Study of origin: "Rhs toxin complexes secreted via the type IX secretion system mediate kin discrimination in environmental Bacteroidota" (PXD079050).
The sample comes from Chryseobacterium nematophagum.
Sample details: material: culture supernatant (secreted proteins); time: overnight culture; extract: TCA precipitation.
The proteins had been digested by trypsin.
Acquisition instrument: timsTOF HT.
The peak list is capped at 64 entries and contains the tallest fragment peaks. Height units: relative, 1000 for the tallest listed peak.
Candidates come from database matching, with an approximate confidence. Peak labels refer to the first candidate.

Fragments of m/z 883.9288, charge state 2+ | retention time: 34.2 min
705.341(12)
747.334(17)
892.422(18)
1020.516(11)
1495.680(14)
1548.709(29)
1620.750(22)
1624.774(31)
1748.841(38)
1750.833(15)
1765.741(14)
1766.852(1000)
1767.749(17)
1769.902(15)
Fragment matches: 892.422: y7; 1020.516: y8 +K; 1624.774: y13; 747.334: b7; 1620.750: b14; 1766.852: precursor
Peptide call: AAKDETMKWDMELAK, 0.90
Error: +2.9 ppm
Matched intensity: 88%
Bond coverage: 4 of 14
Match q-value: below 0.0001